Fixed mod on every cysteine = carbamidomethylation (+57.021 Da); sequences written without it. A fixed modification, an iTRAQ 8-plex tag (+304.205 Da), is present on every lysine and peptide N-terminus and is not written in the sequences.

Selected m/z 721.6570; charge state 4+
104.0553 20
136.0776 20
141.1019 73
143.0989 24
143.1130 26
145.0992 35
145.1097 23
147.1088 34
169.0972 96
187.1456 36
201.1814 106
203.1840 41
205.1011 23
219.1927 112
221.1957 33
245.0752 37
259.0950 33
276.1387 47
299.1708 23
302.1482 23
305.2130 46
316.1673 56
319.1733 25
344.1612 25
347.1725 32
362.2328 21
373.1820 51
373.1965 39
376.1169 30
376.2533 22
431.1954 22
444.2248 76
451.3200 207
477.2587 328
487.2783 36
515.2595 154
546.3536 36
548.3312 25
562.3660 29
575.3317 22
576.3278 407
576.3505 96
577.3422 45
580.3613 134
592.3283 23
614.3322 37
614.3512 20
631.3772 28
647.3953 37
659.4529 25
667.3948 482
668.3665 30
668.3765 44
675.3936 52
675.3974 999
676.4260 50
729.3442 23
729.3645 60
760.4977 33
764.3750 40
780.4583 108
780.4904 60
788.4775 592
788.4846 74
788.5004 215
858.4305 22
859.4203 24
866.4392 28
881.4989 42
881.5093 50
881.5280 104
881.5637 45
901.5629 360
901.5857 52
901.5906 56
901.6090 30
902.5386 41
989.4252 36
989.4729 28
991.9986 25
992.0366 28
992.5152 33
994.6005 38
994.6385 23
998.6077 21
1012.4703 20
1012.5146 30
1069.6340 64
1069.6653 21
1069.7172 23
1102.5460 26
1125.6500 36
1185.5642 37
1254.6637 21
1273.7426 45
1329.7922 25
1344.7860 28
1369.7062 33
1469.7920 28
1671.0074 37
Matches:
- GDVVILPAFGAAVDEMLTLSEK | 99%
PTMs: only the fixed ones | Precursor mass error: +2.2 ppm | Bond coverage: 18 of 21 | Protein: 4-hydroxy-3-methylbut-2-enyl diphosphate reductase (Ahy_B03g068148, A0A445A8U5) | Residues: 180-201 | Order not fixed by the main ion series: F9-G10, A12-V13, D14-E15
Peak identities: {"y1": 451.3200, "y2": 580.3613, "y3": 667.3948, "y4": 780.4904, "y5": 881.5280, "y6": 994.6005, "y7": 1125.6500, "y9": 1369.7062, "y16(2+)": 992.0366, "b1": 362.2328, "b2": 477.2587, "b3": 576.3278, "b4": 675.3974, "b5": 788.4846, "b6": 901.5629, "b7": 998.6077, "b8": 1069.6653, "b10": 1273.7426, "b11": 1344.7860, "a3": 548.3312, "internal-PA-CO": 141.1019, "internal-PA": 169.0972, "internal-DE": 245.0752, "internal-GAAV": 299.1708, "internal-PAF": 316.1673, "internal-AFGA": 347.1725, "internal-DEM": 376.1169, "internal-PAFGA": 444.2248, "internal-PAFGAA": 515.2595, "imm(M)": 104.0553, "cleaved tag": 305.2130}

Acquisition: Sample: Arachis hypogaea. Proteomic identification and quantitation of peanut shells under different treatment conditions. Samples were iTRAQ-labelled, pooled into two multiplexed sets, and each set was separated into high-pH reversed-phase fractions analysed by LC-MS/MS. Conditions of this sample: run type: fraction series; material: shell; extract: high-pH reversed-phase peptide fraction; itraq channels: mixed treatment conditions. Digestion protease: trypsin. MS used: TripleTOF 5600.